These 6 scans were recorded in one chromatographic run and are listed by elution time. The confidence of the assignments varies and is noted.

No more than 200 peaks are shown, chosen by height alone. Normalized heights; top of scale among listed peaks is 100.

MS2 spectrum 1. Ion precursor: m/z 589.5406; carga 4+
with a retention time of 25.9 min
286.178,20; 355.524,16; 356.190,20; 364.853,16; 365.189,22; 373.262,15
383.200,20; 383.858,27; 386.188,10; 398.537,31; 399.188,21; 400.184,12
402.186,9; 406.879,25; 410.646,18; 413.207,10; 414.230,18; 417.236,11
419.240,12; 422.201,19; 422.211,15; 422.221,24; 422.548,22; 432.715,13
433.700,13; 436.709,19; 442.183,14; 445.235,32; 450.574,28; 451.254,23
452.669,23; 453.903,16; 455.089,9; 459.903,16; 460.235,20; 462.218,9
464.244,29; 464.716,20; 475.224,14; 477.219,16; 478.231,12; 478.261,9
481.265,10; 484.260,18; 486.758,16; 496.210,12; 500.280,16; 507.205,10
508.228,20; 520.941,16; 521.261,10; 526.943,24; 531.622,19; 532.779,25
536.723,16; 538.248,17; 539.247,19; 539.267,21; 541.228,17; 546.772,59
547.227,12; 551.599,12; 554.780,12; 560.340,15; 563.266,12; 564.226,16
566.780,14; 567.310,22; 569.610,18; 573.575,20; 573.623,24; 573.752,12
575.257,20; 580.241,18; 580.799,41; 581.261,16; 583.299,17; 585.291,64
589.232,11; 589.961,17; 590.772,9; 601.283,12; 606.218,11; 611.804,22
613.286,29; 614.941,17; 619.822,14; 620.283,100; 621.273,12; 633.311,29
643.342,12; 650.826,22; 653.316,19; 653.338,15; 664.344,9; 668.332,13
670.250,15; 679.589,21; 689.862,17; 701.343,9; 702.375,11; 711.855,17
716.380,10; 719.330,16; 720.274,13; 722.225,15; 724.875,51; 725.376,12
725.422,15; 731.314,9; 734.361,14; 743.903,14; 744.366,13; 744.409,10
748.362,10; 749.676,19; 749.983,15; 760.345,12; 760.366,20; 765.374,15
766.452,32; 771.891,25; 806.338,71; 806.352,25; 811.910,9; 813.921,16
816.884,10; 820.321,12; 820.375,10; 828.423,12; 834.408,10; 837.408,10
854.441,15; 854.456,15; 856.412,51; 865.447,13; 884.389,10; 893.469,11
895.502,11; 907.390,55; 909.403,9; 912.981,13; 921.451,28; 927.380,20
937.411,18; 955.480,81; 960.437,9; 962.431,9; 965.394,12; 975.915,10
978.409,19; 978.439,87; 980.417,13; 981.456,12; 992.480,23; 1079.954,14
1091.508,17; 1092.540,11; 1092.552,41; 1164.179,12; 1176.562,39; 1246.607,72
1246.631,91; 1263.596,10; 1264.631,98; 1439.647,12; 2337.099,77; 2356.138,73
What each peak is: y5 at 620.283, b11 at 1264.631, y9 at 978.439, b8 at 955.480, b11-18 at 1246.607, precursor-17(4+) at 585.291, b9(2+) at 546.772, y8 at 907.390, b13(2+) at 724.875, b7 at 856.412, b9 at 1092.552, b10-17 at 1176.562, b10(3+) at 398.537, b5-17 at 613.286, y7 at 806.352, b11(3+) M+1 at 422.548, int(TAI) at 286.178, b12(3+) M+1 at 460.235, y10 at 1091.508, b9-17(2+) at 538.248, b9(3+) at 364.853, b12(3+) at 459.903, b11(3+) at 422.211, y4 at 563.266, b13(2+) M+1 at 725.376, b4-18 at 481.265, y12 at 1263.596, y9-18 at 960.437, y6-18 at 731.314
Proposed peptide: RREGMEPVHTAIATGQ[Deamidated]GC[Carbamidomethyl]EVR [probable]
Chemical formula: C95H159N33O33S2
Error: +4.8 ppm
Protein match: CHAP domain-containing protein (D1632_15870, A0A3M7L8V7)
Observed mass: 2354.133 Da
Residues whose order the peaks leave open: R1-P7, G15-Q16, C18-R21

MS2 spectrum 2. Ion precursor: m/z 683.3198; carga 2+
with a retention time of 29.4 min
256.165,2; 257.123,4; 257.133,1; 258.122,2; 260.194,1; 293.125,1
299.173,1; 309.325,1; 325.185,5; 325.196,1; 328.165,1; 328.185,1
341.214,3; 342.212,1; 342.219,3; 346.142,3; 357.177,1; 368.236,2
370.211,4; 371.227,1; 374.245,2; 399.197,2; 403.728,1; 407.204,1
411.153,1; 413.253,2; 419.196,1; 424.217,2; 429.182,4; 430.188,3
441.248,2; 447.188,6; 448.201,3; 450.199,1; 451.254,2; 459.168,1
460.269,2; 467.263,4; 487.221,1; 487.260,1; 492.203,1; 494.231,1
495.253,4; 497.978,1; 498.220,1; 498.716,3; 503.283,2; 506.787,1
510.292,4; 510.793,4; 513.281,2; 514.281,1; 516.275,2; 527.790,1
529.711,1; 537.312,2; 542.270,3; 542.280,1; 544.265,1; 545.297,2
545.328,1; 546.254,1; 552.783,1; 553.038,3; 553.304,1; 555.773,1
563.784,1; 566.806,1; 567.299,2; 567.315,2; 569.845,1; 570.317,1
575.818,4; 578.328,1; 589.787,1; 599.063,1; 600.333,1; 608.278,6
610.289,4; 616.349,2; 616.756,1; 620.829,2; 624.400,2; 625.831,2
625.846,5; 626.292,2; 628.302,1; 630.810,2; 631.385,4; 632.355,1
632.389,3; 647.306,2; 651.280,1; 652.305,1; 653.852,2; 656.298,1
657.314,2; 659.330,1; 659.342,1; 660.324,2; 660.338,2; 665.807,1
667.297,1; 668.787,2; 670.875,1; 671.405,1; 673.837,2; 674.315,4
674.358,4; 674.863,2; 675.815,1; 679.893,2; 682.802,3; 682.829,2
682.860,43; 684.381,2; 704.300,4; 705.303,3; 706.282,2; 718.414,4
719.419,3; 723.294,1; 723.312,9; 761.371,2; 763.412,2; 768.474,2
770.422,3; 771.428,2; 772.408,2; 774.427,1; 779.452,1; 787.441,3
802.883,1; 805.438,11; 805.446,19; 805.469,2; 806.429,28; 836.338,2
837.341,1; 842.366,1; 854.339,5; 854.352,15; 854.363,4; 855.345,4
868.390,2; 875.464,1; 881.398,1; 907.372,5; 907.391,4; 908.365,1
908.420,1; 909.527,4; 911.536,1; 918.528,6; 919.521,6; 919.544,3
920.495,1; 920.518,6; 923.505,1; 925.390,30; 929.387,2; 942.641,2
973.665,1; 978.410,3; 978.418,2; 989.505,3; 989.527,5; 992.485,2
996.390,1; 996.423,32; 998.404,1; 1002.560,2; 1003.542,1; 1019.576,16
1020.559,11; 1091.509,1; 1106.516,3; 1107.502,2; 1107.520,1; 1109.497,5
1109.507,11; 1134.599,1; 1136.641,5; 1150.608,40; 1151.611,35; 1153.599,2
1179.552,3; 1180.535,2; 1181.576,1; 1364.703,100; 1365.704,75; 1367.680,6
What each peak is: y9 at 996.423, y8 at 925.390, y7 at 854.352, y10 at 1109.507, y6 at 723.312, y5 at 608.278, y8-18 at 907.372, b6-17 at 495.253, b4 at 370.211, b3 at 257.123, precursor-18(2+) at 674.315, y9(2+) at 498.716, y9-18 at 978.410, b7-17 at 626.292, b5 at 441.248, y7-18 at 836.338, y11 at 1180.535, a5 at 413.253, b5-17 at 424.217, y6-17 at 706.282, int(ALA) at 256.165, y4 at 494.231, y7-18 M+1 at 837.341, y3 at 407.204, int(NAL) at 299.173, y10-18(2+) at 546.254, a4 at 342.212, y10-18 at 1091.509
Proposed peptide: ANALAAMN[Deamidated]NSMTR [probable]
Chemical formula: C53H92N18O20S2
Error: +5.4 ppm
Observed mass: 1364.625 Da
Residues whose order the peaks leave open: A1-N2, M11-R13

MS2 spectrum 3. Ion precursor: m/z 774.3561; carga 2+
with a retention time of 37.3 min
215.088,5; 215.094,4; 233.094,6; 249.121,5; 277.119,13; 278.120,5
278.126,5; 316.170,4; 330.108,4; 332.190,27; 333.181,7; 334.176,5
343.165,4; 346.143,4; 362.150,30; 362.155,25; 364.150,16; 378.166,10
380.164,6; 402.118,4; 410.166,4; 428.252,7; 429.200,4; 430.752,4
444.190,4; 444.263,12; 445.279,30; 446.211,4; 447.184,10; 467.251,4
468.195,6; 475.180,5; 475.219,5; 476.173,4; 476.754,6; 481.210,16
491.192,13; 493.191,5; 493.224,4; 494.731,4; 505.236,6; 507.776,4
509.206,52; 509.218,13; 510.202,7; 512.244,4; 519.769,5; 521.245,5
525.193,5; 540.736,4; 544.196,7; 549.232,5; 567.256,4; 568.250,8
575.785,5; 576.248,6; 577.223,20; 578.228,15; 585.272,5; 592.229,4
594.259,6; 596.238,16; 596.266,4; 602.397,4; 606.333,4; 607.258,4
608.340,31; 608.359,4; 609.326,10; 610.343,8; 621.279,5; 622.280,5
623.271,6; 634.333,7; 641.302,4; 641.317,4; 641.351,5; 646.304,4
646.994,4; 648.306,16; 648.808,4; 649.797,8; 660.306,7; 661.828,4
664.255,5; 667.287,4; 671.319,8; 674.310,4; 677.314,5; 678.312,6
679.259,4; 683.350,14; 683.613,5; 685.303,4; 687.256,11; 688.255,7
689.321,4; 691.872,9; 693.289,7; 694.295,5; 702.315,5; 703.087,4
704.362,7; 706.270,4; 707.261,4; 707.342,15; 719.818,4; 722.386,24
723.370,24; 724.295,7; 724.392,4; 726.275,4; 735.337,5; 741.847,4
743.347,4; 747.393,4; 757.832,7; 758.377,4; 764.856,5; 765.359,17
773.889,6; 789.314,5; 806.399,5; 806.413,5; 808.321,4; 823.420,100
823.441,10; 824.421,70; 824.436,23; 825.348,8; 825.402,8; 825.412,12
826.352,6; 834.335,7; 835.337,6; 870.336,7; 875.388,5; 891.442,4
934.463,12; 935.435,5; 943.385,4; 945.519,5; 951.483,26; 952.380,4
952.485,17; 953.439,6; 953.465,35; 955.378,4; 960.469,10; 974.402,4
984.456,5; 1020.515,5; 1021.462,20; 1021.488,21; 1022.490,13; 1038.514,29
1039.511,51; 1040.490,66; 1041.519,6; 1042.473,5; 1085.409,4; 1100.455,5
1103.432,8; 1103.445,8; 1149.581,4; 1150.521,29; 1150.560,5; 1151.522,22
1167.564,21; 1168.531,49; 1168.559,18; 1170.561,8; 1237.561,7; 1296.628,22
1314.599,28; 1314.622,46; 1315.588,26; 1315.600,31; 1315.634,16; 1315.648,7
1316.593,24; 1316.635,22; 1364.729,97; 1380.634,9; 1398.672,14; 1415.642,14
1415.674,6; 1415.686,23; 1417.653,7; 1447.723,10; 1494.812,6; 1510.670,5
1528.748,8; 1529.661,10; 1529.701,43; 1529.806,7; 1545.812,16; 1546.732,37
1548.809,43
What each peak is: b4 at 509.206, y9 M+1 at 1039.511, y11 at 1314.622, y5 at 608.340, y4 at 445.279, y10-17 at 1150.521, y9 at 1038.514, y3 at 332.190, y8 at 951.483, b3-18 at 362.155, y6 at 722.386, y11 M+2 at 1316.635, y10-17 M+1 at 1151.522, y11-18 at 1296.628, y9-17 at 1021.488, y10 at 1167.564, y10 M+1 at 1168.559, precursor-17(2+) at 765.359, y8 M+1 at 952.485, y11 M+1 at 1315.634, a4 at 481.210, b5 at 596.238, int(FES) at 364.150, y12-17 at 1398.672, y9-17 M+1 at 1022.490, b4-18 at 491.192, y8-17 at 934.463, int(TFE) at 378.166, y7 at 823.441, b7 at 825.348, y4-17 at 428.252, b6 at 724.295, b3 at 380.164, b7 M+1 at 826.352, b2 at 233.094, y12 at 1415.674, int(NYLN) at 505.236, y7-17 at 806.413, y9-18 at 1020.515, b2-18 at 215.088, y9(2+) at 519.769, precursor-18(2+) at 764.856, y8-18(2+) at 467.251, b7-17 at 808.321, b6-17 at 707.261, b9-17 at 1085.409
Proposed peptide: MTFESQTNYLNAK picked at isotope +1 [favoured] / MTFESQ[Deamidated]TNYLNAK [outside chance]
Observed mass: 1546.698 Da (M+1 peak)

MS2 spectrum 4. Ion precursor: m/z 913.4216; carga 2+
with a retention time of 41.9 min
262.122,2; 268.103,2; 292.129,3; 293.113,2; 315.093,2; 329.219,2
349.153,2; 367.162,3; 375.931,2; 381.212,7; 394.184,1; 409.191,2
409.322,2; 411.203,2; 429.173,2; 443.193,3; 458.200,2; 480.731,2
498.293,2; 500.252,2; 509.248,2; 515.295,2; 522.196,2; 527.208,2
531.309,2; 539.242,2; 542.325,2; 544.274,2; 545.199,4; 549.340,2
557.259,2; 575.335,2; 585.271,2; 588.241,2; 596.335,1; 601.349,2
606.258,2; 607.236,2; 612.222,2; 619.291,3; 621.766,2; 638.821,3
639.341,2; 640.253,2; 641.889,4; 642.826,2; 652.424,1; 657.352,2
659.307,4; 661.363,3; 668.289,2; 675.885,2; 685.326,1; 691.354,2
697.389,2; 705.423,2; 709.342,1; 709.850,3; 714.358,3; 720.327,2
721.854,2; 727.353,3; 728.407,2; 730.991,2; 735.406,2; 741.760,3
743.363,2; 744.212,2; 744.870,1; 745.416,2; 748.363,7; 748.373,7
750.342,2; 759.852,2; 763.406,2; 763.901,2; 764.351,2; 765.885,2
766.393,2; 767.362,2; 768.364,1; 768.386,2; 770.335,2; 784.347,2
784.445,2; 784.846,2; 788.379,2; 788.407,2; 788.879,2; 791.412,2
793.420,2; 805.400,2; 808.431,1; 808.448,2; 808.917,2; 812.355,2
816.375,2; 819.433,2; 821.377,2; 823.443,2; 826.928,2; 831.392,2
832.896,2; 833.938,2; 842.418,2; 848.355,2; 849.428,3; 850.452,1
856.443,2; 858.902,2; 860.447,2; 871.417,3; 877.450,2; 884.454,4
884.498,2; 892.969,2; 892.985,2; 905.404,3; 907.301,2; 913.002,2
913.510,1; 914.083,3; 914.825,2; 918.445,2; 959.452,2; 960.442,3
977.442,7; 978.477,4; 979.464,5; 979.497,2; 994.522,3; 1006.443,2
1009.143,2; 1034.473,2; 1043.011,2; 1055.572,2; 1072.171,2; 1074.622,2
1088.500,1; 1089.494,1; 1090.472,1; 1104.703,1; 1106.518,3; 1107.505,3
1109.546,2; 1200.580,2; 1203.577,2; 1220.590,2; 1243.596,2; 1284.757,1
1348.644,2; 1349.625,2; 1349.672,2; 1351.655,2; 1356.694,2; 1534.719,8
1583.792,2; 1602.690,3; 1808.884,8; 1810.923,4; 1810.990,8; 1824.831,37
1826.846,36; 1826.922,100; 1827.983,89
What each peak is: y13 at 1534.719, y3 at 381.212, y6 at 748.363, b8 at 977.442, y8 at 978.477, y9 at 1107.505, y7 at 849.428, b2 at 292.129, y8-18 at 960.442, y5 at 691.354, y10 at 1220.590, b5 at 606.258, y7-18 at 831.392, b3 at 349.153, y4 at 544.274, y11 at 1349.625, y8-18(2+) at 480.731, y10-17 at 1203.577, b5-18 at 588.241, y9-18 at 1089.494, y9-17 at 1090.472
Proposed peptide: YQGQELQ[Deamidated]ETGFYSFK [probable]
Chemical formula: C84H116N18O28
Error: +4.4 ppm
Observed mass: 1824.829 Da
Residues whose order the peaks leave open: Y1-Q2, S13-K15

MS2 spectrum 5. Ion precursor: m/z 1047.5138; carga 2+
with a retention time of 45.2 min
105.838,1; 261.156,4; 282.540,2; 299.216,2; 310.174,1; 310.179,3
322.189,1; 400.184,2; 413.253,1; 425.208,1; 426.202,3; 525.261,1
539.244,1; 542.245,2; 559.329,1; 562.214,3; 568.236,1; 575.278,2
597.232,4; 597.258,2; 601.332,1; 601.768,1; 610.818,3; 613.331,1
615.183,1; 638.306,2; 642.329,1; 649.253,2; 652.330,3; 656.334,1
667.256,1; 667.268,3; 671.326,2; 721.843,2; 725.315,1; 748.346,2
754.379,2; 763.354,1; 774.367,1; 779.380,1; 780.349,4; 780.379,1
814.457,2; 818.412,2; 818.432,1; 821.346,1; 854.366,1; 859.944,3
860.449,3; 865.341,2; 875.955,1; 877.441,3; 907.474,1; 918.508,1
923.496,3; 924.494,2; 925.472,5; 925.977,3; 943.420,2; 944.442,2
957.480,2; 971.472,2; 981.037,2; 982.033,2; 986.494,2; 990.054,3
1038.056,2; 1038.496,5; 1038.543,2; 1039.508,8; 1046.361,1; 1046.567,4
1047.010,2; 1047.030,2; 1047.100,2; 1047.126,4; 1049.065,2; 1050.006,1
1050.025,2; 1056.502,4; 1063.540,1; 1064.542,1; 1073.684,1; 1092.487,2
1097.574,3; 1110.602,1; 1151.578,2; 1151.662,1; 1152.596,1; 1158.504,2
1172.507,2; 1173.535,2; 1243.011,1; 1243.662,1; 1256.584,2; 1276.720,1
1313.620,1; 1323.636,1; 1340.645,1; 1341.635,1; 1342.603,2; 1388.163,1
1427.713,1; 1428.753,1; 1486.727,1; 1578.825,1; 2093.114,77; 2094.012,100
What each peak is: precursor at 2094.012, y16(2+) at 925.472, y9 at 1038.496, b7 at 780.349, b9 at 1056.502, y16(2+) M+1 at 925.977, y8 at 923.496, y5 at 652.330, b6 at 667.268, y8 M+1 at 924.494, y10 at 1151.578, b12(2+) at 671.326, b6-18 at 649.253, b13(2+) at 721.843, b8 at 943.420, y2 at 310.174, y4 at 539.244, b12-18 at 1323.636, y3 at 425.208, y14(2+) at 818.432, y12 at 1427.713, b12 at 1341.635
Proposed peptide: Q[Deamidated]DVDHALYIDGITINDYK [probable]
Chemical formula: C93H140N22O33
Error: +8.5 ppm
Protein match: Uncharacterized protein (D1632_13200, A0A3M7L9A7)
Observed mass: 2093.013 Da
Residues whose order the peaks leave open: Q1-D2, V3-D4, H5-A6, G11-I12, Y17-K18

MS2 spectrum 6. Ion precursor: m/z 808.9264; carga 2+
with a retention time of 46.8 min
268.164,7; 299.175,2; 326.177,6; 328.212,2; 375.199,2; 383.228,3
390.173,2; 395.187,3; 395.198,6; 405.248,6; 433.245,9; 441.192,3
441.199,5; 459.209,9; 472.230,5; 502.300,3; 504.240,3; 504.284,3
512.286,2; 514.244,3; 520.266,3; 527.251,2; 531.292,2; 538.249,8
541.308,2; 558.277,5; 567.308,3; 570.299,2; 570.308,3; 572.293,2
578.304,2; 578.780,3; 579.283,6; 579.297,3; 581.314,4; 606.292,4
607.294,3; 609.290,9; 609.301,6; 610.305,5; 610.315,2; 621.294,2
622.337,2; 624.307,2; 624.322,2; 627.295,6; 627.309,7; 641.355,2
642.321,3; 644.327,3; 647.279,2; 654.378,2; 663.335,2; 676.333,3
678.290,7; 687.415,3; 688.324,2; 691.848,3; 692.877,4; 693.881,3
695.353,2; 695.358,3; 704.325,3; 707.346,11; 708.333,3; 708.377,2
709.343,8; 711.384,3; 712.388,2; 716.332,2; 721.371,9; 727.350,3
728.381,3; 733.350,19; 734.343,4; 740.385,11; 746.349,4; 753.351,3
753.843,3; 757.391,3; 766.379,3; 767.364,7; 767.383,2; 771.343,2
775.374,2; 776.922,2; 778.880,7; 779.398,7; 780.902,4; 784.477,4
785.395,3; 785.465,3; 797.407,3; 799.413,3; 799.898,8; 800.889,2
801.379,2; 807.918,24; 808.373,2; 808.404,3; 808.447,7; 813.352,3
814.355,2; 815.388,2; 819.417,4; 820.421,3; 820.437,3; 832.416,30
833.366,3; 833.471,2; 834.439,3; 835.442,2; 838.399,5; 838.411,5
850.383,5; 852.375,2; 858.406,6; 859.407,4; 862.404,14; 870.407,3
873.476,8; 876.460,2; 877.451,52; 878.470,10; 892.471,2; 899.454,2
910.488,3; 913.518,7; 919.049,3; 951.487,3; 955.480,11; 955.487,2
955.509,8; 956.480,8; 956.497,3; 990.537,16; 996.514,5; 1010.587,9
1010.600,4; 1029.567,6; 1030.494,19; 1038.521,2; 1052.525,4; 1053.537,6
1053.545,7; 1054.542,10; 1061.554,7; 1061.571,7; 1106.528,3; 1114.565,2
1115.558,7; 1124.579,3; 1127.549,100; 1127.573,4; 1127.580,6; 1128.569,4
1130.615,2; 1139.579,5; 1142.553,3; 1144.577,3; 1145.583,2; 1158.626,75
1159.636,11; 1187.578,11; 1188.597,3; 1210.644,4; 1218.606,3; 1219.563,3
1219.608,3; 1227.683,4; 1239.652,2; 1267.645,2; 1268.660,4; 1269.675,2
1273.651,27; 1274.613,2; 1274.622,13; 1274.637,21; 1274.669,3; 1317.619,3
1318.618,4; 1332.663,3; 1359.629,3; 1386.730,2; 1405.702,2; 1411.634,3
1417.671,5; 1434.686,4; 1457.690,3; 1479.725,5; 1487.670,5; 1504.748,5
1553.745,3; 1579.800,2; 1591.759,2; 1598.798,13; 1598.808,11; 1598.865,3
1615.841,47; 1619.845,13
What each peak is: y11 at 1158.626, y8 at 877.451, y12 at 1273.651, y9 at 990.537, y11 M+1 at 1159.636, b7 at 740.385, y6 at 707.346, b6-18 at 609.290, b4 at 459.209, b5-18 at 538.249, b8-18 at 779.398, y10 at 1061.571, b6 at 627.295, y5 at 579.283, b4-18 at 441.199, b8 at 797.407, y7 at 820.437, b9 at 910.488, y3 at 375.199, a7 at 712.388, y13 at 1386.730, b9-18 at 892.471, y10(2+) at 531.292
Proposed peptide: ETIDPALGLQGFQ[Deamidated]AR [probable] / ETIDPALGLQ[Deamidated]GFQAR [outside chance]
These differ only in where the modification sits.
Chemical formula: C71H113N19O24
Error: +10.9 ppm
Protein match: Succinate--CoA ligase [ADP-forming] subunit beta (sucC, A0A3M7L5H1)
Observed mass: 1615.838 Da
Residues whose order the peaks leave open: E1-T2, G11-F12, Q13-R15

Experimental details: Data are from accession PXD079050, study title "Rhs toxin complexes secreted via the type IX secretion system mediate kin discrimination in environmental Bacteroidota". Species: Chryseobacterium nematophagum. The sample: material: culture supernatant (secreted proteins); genotype: wild type; time: overnight culture; extract: TCA precipitation. Protein digestion was performed with trypsin. Instrument for these spectra: timsTOF HT.